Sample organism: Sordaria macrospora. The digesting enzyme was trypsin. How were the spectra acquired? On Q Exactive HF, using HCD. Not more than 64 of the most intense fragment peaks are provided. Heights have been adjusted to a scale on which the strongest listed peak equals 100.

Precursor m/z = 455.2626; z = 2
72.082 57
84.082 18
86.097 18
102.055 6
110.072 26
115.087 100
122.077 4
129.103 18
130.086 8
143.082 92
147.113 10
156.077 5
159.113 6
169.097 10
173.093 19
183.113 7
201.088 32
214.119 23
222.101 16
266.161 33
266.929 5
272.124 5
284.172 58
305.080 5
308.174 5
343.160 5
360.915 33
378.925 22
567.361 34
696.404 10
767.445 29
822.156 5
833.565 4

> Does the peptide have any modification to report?
Modifications to report: none.

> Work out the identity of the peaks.
* 84.08 = K-NH3 immonium
* 86.10 = L/I immonium
* 102.06 = E immonium
* 110.07 = H immonium
* 115.09 = a2
* 129.10 = y1-H2O
* 130.09 = y1-NH3
* 143.08 = b2
* 147.11 = y1
* 173.09 = internal AE-CO
* 201.09 = internal AE
* 214.12 = b3
* 266.16 = y2-H2O
* 272.12 = internal AAE
* 284.17 = y2
* 308.17 = internal GIH
* 343.16 = b4
* 567.36 = y5
* 696.40 = y6
* 767.45 = y7

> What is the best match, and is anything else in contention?
1. AAAELGIHK - high, 99%

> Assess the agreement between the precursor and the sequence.
Error +2.9 ppm vs. calculated m/z 455.2613.

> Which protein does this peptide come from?
NAD-dependent epimerase/dehydratase domain-containing protein (SMACR_08813, A0A8S8ZDX6), residues 99 to 107.

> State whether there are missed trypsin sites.
Count: 0.